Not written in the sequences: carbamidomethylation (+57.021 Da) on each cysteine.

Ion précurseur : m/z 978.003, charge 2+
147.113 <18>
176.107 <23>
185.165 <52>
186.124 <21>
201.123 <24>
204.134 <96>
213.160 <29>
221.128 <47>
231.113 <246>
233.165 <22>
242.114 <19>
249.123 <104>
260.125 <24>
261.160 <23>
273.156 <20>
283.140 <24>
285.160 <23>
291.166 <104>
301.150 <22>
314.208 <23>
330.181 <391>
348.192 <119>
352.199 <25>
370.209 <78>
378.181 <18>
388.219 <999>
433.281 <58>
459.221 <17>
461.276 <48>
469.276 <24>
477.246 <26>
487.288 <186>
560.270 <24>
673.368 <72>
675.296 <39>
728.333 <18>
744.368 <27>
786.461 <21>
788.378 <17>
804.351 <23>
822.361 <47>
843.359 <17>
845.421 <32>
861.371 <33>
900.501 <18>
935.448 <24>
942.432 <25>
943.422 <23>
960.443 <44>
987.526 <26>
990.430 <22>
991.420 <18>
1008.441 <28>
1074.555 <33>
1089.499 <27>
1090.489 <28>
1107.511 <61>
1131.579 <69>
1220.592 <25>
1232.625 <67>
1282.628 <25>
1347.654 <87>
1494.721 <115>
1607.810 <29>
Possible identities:
- FTVIFDTGSSNLWVPSGK | 99%
Formula: C91H135N21O27
Share of listed intensity explained: 81%
Cleavages seen: 15 of 17
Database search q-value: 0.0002
Observed mass: 1953.991 Da
Stretches of unproven order: F1-T2, N11-L12
Fragment ions: 388.219 = y4; 330.181 = b3-18; 231.113 = b2-18; 487.288 = y5; 348.192 = b3; 1494.721 = y14; 291.166 = y3; 249.123 = b2; 204.134 = y2; 1347.654 = y13; 370.209 = y4-18; 673.368 = y6; 1131.579 = y11; 1232.625 = y12; 433.281 = a4; 185.165 = int VI-28; 461.276 = b4; 221.128 = a2; 1074.555 = y10; 845.421 = y16-17^2; 213.160 = int VI; 1607.810 = y15; 987.526 = y9; 1282.628 = b12; 469.276 = y5-18; 201.123 = int TV; 261.160 = int IF; 314.208 = int TVI; 233.165 = int IF-28; 186.124 = y2-18; 273.156 = y3-18; 242.114 = int PSG; 147.113 = y1; 900.501 = y8

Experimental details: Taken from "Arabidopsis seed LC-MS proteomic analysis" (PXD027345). The sample comes from Arabidopsis thaliana. The study follows total protein levels in Arabidopsis seeds at five physiological stages of germination: dry seed and 6, 26, 48 and 72 hours after imbibition, each in three biological replicates. The proteome was compared with total and polysome-associated mRNA from the same extracts to test whether changes in polysome association precede changes in protein abundance. Conditions of this sample: strain: Columbia-0; material: germinating seeds; genotype: wild type; extract: total protein, chloroform/methanol precipitation, tryptic digest. Proteins were proteolysed with trypsin. Acquisition: HCD on Q Exactive HF.